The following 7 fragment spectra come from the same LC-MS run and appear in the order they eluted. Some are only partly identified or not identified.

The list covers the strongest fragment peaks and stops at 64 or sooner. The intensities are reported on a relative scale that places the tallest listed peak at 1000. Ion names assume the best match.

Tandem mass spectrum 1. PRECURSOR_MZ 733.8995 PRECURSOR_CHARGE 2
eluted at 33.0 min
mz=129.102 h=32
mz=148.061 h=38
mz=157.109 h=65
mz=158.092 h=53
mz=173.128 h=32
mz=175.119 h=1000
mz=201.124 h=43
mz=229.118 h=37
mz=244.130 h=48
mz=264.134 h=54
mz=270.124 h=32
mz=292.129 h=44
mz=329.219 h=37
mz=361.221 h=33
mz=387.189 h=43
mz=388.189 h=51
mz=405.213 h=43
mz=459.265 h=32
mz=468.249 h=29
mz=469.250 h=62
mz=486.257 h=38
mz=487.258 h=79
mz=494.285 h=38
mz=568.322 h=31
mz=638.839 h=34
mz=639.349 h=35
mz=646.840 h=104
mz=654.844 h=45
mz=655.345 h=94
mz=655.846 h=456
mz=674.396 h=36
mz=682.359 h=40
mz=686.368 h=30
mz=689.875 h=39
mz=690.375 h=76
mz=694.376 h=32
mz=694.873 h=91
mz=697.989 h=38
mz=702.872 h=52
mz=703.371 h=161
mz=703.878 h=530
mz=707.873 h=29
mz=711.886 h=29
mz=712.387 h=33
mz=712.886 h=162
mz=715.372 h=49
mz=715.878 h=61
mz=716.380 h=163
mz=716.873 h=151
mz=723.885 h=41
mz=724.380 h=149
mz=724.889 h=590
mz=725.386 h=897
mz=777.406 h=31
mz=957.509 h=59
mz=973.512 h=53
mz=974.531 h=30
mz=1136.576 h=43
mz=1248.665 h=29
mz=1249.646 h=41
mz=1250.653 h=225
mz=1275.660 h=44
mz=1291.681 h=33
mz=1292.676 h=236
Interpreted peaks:
m/z 157.109: y1-H2O
m/z 158.092: y1-NH3
m/z 175.119: y1
m/z 264.134: a2
m/z 292.129: b2
m/z 388.189: b3-NH3
m/z 405.213: b3
m/z 487.258: b8²⁺
m/z 494.285: y3
m/z 646.840: b10²⁺
m/z 674.396: b5
m/z 724.889: prec-H2O²⁺
m/z 725.386: prec-NH3²⁺
m/z 973.512: b8
m/z 1136.576: b9
m/z 1275.660: b10-NH3
m/z 1292.676: b10
Leading candidate: QYLLRP[Oxidation]GEYRR
How sure: about even

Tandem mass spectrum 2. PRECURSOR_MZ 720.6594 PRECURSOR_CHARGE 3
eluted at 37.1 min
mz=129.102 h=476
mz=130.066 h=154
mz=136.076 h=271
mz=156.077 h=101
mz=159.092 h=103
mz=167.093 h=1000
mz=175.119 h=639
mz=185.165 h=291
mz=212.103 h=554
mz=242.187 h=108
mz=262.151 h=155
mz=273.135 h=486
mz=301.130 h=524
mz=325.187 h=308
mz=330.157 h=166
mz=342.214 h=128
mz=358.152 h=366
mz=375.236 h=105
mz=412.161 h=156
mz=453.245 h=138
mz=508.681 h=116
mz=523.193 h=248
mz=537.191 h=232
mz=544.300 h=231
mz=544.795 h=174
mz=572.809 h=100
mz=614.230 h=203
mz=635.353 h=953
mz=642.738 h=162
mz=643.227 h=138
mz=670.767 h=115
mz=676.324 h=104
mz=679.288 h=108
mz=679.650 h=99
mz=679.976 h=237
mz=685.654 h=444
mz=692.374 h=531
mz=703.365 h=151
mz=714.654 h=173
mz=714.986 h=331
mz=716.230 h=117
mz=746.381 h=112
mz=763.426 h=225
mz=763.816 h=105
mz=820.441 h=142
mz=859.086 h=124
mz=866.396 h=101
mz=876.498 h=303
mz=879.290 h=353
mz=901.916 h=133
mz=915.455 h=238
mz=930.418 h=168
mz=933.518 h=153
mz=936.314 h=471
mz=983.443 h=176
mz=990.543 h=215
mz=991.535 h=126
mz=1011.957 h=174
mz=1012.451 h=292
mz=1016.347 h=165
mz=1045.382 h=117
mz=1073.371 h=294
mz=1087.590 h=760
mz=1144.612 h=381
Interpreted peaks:
m/z 136.076: Y immonium
m/z 175.119: y1
m/z 212.103: internal-PN
m/z 262.151: y2
m/z 273.135: a2
m/z 301.130: b2
m/z 325.187: internal-PNL
m/z 375.236: y3
m/z 412.161: b3-H2O
m/z 453.245: internal-PNLQ
m/z 537.191: b8²⁺
m/z 544.300: y9²⁺
m/z 635.353: y5
m/z 642.738: b10²⁺
m/z 714.654: prec-H2O³⁺
m/z 714.986: prec-NH3³⁺
m/z 746.381: y6-NH3
m/z 876.498: y7
m/z 879.290: b7
m/z 930.418: y15²⁺
m/z 990.543: y8
m/z 1011.957: y16²⁺
m/z 1012.451: y16²⁺ M+1
m/z 1045.382: a8
m/z 1073.371: b8
m/z 1087.590: y9
Leading candidate: HYEC[Carbamidomethyl]SSDH[Carbamidomethyl]PNLQPYLSR
How sure: less likely
Alternative assignments: HYEC[Carbamidomethyl]SSD[Carbamidomethyl]HPNLQPYLSR (less likely); H[Carbamidomethyl]YEC[Carbamidomethyl]SSDHPNLQPYLSR (less likely)

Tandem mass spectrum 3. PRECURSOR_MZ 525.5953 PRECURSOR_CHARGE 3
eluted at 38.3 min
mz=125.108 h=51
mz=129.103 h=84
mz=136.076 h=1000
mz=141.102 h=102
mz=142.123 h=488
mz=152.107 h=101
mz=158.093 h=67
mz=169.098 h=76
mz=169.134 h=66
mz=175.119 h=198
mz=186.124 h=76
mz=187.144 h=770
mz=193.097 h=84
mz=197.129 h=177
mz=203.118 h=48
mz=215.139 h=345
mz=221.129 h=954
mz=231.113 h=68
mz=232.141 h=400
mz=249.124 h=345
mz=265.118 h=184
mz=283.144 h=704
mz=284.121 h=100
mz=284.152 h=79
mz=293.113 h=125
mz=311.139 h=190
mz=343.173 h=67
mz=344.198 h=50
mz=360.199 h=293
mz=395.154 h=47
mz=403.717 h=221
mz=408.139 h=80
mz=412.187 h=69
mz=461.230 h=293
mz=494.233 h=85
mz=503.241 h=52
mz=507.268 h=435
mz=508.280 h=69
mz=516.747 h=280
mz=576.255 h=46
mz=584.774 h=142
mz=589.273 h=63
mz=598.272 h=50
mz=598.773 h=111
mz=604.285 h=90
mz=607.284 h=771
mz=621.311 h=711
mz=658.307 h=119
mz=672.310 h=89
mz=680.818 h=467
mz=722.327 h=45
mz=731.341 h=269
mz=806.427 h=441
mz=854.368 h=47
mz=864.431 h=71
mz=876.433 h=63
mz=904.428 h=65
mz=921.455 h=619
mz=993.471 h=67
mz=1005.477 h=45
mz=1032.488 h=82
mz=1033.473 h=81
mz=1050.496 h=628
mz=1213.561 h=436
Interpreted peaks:
m/z 136.076: Y immonium
m/z 158.093: y1-NH3
m/z 175.119: y1
m/z 187.144: a2
m/z 197.129: b2-H2O
m/z 215.139: b2
m/z 221.129: internal-TF-CO
m/z 231.113: internal-TF-H2O
m/z 232.141: y2
m/z 249.124: internal-TF
m/z 265.118: internal-YE-CO
m/z 283.144: internal-FY-CO
m/z 293.113: internal-YE
m/z 311.139: internal-FY
m/z 343.173: y3-NH3
m/z 344.198: b3-H2O
m/z 360.199: y3
m/z 403.717: y6²⁺
m/z 408.139: internal-YED
m/z 412.187: internal-TFY
m/z 461.230: y7²⁺
m/z 507.268: y4
m/z 516.747: y8-H2O²⁺
m/z 598.773: y9-NH3²⁺
m/z 604.285: y5-NH3
m/z 607.284: y9²⁺
m/z 621.311: y5
m/z 680.818: y10²⁺
m/z 731.341: y11²⁺
m/z 806.427: y6
m/z 904.428: y7-NH3
m/z 921.455: y7
m/z 1032.488: y8-H2O
m/z 1033.473: y8-NH3
m/z 1050.496: y8
m/z 1213.561: y9
Leading candidate: ITFYEDK[Carbamidomethyl]NFQGR
How sure: more likely than not

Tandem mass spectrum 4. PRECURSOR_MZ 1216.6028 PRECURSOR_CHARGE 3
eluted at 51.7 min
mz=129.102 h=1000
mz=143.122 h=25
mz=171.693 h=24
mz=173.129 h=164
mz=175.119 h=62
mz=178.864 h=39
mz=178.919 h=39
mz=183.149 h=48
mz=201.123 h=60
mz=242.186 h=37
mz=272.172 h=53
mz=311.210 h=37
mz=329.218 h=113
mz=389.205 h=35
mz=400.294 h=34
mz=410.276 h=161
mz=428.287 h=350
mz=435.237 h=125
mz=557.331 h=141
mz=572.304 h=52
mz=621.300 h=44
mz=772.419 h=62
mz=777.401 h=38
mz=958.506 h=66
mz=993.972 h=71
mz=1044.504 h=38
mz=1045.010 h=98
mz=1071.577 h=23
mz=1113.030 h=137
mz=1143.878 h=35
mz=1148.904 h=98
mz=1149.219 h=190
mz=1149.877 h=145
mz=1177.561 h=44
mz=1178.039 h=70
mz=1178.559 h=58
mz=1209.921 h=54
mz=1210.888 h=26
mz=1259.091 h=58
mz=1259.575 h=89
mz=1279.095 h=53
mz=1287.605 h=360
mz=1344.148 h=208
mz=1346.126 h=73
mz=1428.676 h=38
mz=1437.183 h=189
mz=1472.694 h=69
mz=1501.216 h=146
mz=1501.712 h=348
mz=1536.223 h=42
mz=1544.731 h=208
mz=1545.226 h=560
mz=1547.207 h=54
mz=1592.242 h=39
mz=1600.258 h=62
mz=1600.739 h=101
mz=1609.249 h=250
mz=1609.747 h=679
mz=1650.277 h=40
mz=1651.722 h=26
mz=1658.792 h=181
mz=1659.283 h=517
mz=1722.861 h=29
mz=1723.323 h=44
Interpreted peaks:
m/z 173.129: a2
m/z 175.119: y1
m/z 201.123: b2
m/z 242.186: internal-LK
m/z 272.172: y2
m/z 311.210: b3-H2O
m/z 329.218: b3
m/z 389.205: y6²⁺
m/z 400.294: a4
m/z 410.276: b4-H2O
m/z 428.287: b4
m/z 435.237: y3
m/z 557.331: b5
m/z 621.300: y5
m/z 772.419: b8
m/z 777.401: y6
m/z 958.506: b9
m/z 993.972: y16²⁺
m/z 1044.504: y17²⁺
m/z 1045.010: y17²⁺ M+1
m/z 1071.577: b10
m/z 1113.030: y18²⁺
m/z 1177.561: y19²⁺
m/z 1209.921: prec-NH3³⁺
m/z 1259.091: y20²⁺
m/z 1279.095: y21-NH3²⁺
m/z 1287.605: y21²⁺
m/z 1344.148: y22²⁺
m/z 1428.676: y23-NH3²⁺
m/z 1437.183: y23²⁺
m/z 1472.694: y24²⁺
m/z 1501.216: y25²⁺
m/z 1501.712: y25²⁺ M+1
m/z 1536.223: y26-NH3²⁺
m/z 1544.731: y26²⁺
m/z 1545.226: y26²⁺ M+1
m/z 1600.258: y27-H2O²⁺
m/z 1600.739: y27-NH3²⁺
m/z 1609.249: y27²⁺
m/z 1609.747: y27²⁺ M+1
m/z 1650.277: y28-NH3²⁺
Leading candidate: SLKVESGAWIGYEHTSFC[Carbamidomethyl]GQQFILERGEYPR as its M+3 isotope
How sure: almost certain
Order taken from the database: S1-L2, S16-E25, G27-E28

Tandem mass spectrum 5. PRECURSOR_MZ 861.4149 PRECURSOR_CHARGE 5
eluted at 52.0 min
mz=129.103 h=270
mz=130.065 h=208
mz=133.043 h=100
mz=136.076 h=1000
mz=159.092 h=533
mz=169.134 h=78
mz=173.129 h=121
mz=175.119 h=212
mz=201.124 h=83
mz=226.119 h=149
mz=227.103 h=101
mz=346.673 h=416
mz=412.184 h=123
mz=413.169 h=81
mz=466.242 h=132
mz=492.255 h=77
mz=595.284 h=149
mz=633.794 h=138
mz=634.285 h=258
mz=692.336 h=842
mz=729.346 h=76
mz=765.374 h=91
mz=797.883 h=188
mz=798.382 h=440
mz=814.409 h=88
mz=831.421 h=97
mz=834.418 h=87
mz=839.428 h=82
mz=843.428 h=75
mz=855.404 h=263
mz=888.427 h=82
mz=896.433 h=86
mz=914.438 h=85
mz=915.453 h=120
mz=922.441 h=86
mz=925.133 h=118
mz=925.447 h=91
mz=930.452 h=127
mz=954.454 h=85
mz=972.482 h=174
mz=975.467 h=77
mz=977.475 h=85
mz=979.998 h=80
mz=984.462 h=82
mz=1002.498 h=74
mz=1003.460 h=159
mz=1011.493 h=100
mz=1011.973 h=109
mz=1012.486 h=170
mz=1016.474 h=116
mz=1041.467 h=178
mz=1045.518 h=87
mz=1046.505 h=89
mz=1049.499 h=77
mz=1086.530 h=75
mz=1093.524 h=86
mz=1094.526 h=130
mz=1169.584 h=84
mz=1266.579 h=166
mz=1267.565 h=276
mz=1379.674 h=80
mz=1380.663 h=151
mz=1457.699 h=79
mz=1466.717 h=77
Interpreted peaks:
m/z 133.043: a1
m/z 136.076: Y immonium
m/z 159.092: W immonium
m/z 173.129: internal-SI-CO
m/z 175.119: y1
m/z 201.124: internal-SI
m/z 226.119: internal-PQ
m/z 227.103: internal-PE
m/z 346.673: y5²⁺
m/z 412.184: internal-PQGE
m/z 466.242: y3
m/z 595.284: y4
m/z 633.794: y10²⁺
m/z 692.336: y5
m/z 855.404: y6
m/z 888.427: b8
m/z 1003.460: y16-NH3²⁺
m/z 1011.973: y16²⁺
m/z 1041.467: y8
m/z 1046.505: b10
m/z 1266.579: y10
m/z 1379.674: y11
Leading candidate: C[Carbamidomethyl]NSIKVEGGTWAVYERPNFAGYM[Oxidation]YILPQGEYPEYQR as its M+1 isotope
How sure: more likely than not
Alternative assignments: C[Carbamidomethyl]NSIKVEGGTWAVYERP[Oxidation]NFAGYMYILPQGEYPEYQR as its M+1 isotope (less likely); C[Carbamidomethyl]NSIKVEGGTW[Oxidation]AVYERPNFAGYMYILPQGEYPEYQR as its M+1 isotope (less likely); C[Carbamidomethyl]NSIKVEGGTWAVYERPN[Deamidated]FAGYM[Oxidation]YILPQGEYPEYQR (less likely)

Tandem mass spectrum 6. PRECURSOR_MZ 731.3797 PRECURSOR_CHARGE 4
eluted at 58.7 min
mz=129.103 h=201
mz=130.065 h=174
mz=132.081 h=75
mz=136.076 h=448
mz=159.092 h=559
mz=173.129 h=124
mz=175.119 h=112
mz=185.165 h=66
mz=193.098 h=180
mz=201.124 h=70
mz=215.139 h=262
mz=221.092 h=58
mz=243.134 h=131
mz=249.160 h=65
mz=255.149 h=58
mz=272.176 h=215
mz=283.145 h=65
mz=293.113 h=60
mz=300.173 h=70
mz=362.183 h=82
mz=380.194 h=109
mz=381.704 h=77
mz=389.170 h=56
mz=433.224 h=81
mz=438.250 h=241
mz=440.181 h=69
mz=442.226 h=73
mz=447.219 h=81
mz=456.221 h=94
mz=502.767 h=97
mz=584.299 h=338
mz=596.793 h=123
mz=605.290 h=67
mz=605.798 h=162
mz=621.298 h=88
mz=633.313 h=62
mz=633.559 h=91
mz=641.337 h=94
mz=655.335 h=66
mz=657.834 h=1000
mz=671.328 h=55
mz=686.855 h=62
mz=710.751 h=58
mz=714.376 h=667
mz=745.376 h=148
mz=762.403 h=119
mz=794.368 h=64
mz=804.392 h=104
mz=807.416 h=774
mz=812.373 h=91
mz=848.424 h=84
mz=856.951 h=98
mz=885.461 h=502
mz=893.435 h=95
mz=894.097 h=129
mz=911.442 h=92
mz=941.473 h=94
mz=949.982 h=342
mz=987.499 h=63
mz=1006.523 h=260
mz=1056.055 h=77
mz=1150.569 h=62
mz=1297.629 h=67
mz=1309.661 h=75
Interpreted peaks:
m/z 136.076: Y immonium
m/z 159.092: W immonium
m/z 175.119: y1
m/z 215.139: a2
m/z 243.134: b2
m/z 272.176: internal-WI-CO
m/z 293.113: internal-YE
m/z 300.173: internal-WI
m/z 362.183: b3-H2O
m/z 380.194: b3
m/z 381.704: y6²⁺
m/z 438.250: y7²⁺
m/z 440.181: internal-FYE
m/z 447.219: b7-H2O²⁺
m/z 456.221: b7²⁺
m/z 502.767: y8²⁺
m/z 584.299: y9²⁺
m/z 596.793: b10-H2O²⁺
m/z 605.798: b10²⁺
m/z 655.335: b11²⁺
m/z 657.834: y10²⁺
m/z 714.376: y11²⁺
m/z 745.376: y6-NH3
m/z 762.403: y6
m/z 794.368: b6-H2O
m/z 807.416: y12²⁺
m/z 812.373: b6
m/z 856.951: y13²⁺
m/z 885.461: y14²⁺
m/z 893.435: b7-H2O
m/z 911.442: b7
m/z 941.473: y15-NH3²⁺
m/z 949.982: y15²⁺
m/z 987.499: y8-NH3
m/z 1006.523: y16²⁺
m/z 1056.055: y17²⁺
m/z 1150.569: y9-NH3
m/z 1297.629: y10-NH3
m/z 1309.661: b11
Leading candidate: EIHSC[Carbamidomethyl]K[Carbamidomethyl]VLEGVWIFYELPNYRGR
How sure: more likely than not

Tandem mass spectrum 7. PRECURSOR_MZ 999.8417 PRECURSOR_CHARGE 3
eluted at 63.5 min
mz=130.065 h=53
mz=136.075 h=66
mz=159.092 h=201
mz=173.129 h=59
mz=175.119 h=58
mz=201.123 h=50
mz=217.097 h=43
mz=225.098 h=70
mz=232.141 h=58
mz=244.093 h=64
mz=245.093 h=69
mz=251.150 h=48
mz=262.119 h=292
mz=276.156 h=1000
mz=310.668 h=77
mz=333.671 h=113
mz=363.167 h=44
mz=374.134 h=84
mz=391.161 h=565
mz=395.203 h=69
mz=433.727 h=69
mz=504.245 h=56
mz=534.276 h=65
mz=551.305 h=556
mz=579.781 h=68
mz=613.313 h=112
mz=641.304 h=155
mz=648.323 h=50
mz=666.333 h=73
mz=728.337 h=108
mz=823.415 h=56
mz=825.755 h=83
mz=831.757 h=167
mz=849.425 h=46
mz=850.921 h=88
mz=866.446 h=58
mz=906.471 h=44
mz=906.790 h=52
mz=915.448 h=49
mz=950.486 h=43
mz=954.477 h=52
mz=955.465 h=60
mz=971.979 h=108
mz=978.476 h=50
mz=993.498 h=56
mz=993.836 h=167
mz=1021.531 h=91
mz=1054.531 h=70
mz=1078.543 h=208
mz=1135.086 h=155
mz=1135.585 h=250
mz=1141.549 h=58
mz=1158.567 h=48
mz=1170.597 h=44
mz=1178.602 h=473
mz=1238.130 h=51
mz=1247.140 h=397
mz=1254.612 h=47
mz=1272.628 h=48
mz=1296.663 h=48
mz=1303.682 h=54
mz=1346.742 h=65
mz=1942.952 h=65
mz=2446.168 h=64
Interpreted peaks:
m/z 136.075: Y immonium
m/z 159.092: W immonium
m/z 173.129: internal-SL-CO
m/z 175.119: y1
m/z 201.123: internal-SL
m/z 225.098: internal-HS
m/z 232.141: y2
m/z 244.093: internal-NE
m/z 245.093: b2-NH3
m/z 251.150: internal-IH
m/z 262.119: b2
m/z 276.156: y4²⁺
m/z 333.671: y5²⁺
m/z 363.167: a3
m/z 374.134: b3-NH3
m/z 391.161: b3
m/z 433.727: y7²⁺
m/z 504.245: b4
m/z 534.276: y4-NH3
m/z 551.305: y4
m/z 579.781: y9²⁺
m/z 613.313: a5
m/z 641.304: b5
m/z 666.333: y5
m/z 728.337: b6
m/z 823.415: b7-H2O
m/z 849.425: y7-NH3
m/z 850.921: y14²⁺
m/z 866.446: y7
m/z 915.448: y15²⁺
m/z 955.465: b8
m/z 971.979: y16²⁺
m/z 993.498: prec-H2O³⁺
m/z 993.836: prec-NH3³⁺
m/z 1054.531: b9
m/z 1078.543: y18²⁺
m/z 1135.086: y19²⁺
m/z 1135.585: y19²⁺ M+1
m/z 1178.602: y20²⁺
m/z 1238.130: y21-H2O²⁺
m/z 1247.140: y21²⁺
m/z 1254.612: y10-NH3
m/z 1296.663: b11
m/z 1303.682: y22²⁺
m/z 1942.952: y16
Leading candidate: FNEIHSLNVLEGSWVLYELSN[Deamidated]YRGR as its M+1 isotope
How sure: highly likely
Order taken from the database: F1-N2, G12-L16, Y17-E18, L19-S20, Y22-R23

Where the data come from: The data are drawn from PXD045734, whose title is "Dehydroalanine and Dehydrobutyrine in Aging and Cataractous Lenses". The sample analysed here came from Homo sapiens. Conditions of this sample: material: lens fiber cells; extract: urea-insoluble fraction; lens region: outer nucleus. The protease here was trypsin. Data were collected with HCD fragmentation on Q Exactive.